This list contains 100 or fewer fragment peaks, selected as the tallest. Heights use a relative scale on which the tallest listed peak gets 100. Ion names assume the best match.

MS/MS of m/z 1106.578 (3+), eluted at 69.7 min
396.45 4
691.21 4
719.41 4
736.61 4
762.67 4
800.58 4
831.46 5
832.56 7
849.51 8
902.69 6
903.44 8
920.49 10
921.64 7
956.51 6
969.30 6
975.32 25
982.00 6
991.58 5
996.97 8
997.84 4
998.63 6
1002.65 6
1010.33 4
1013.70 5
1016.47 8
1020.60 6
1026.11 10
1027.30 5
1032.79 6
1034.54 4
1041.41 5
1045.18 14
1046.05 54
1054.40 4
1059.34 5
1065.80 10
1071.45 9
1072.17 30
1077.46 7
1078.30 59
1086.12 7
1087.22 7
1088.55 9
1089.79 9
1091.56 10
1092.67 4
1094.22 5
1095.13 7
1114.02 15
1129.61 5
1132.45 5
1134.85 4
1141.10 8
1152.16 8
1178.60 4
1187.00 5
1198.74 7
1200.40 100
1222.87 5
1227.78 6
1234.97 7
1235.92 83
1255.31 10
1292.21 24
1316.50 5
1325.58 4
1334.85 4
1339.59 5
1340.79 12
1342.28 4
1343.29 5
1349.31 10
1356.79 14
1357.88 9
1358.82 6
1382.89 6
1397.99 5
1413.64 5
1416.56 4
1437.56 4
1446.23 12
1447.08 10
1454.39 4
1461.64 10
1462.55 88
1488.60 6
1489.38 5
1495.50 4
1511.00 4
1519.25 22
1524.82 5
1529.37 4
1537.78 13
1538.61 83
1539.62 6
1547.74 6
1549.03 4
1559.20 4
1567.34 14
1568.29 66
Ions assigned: 831.46 = b8-H2O, 849.51 = b8, 903.44 = b9-NH3, 920.49 = b9 or y16^2, 1045.18 = y29^3, 1356.79 = y12, 1357.88 = y12 iso1, 1461.64 = y27^2 or b15-NH3, 1519.25 = y28^2, 1537.78 = b29^2, 1567.34 = y29^2
Ranking:
1. SPPNPENIAPGYSGPLKEIPPERFNTTAVPK (0.90)
Formula: C150H233N39O46 | Calculated mass: 3316.7092 Da | Backbone bonds with an ion: 5 of 30 | Precursor neutral mass: 3316.712 Da | Residues the ladder does not order: S1-P2, N4-I8, A9-I19, P20-V29, P30-K31

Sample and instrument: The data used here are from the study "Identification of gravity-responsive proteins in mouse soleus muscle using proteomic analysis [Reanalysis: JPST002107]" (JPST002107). The sample originates from Mus musculus. Protein digestion was performed with trypsin. The mass spectrometer used for acquisition was LTQ Orbitrap Elite. Fragment masses are of low resolution, good to about 0.5 m/z.